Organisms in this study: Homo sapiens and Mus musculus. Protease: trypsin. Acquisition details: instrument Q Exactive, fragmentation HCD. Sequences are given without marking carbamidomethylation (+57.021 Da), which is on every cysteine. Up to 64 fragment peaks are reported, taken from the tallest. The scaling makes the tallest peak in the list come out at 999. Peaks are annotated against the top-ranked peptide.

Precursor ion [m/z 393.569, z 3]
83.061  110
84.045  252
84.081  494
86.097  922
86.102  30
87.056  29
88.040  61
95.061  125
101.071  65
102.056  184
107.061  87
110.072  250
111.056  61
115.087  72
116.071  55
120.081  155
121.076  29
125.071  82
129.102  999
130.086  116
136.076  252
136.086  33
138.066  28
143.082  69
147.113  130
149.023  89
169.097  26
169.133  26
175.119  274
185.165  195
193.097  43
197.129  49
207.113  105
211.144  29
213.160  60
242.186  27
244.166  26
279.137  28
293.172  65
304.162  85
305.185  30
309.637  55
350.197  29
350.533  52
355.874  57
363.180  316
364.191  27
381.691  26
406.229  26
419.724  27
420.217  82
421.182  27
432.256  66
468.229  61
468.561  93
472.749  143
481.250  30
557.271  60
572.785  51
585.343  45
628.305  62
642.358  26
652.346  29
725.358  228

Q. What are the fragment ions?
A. 147.113: y1 | 305.185: y3 | 557.271: y5 | 279.137: y5 2+ | 628.305: y6 | 725.358: y7 | 363.180: y7 2+ | 419.724: y8 2+ | 355.874: y10 3+ | 242.186: b2 | 129.102: y1-H2O | 130.086: y1-NH3 | 421.182: int. PAHD | 84.081: imm K-NH3 | 86.097: imm L/I | 88.040: imm D | 110.072: imm H

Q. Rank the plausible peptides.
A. {"IKVLPAHDASK": "99%"}